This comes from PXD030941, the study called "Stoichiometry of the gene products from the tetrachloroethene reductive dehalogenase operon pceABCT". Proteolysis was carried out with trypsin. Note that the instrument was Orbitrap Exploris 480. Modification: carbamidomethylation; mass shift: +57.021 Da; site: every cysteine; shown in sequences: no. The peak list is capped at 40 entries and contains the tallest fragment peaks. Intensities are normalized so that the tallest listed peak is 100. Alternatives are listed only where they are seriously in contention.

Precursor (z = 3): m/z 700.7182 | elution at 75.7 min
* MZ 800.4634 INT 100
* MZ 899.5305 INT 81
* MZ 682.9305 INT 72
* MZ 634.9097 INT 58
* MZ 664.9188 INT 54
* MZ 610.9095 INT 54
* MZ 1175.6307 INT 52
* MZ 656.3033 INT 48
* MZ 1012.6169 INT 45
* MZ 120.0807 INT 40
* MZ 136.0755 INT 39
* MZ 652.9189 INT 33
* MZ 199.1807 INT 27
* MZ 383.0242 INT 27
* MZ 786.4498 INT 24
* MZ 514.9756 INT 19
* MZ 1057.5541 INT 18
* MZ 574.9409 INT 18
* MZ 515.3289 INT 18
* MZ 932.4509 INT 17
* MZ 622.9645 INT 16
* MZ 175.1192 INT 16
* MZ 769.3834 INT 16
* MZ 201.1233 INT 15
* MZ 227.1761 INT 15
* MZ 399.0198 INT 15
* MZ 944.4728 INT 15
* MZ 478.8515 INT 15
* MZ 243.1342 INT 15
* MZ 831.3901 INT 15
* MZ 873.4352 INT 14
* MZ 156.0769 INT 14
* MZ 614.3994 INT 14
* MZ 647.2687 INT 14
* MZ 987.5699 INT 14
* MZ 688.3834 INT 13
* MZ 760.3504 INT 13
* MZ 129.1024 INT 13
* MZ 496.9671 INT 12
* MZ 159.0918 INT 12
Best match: EEGFTNPSIIIVGEVVQLR (very likely)
Mods: none
Calculated mass: 2099.1263 Da
Mass error: +3.1 ppm
Share of listed intensity explained: 28%
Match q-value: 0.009
Marked peaks:
y1 +R 175.1192
y4 +VQL 515.3289
y5 +V 614.3994
y7 +GE 800.4634
y8 +V 899.5305
y9 +I 1012.6169
imm F 120.0807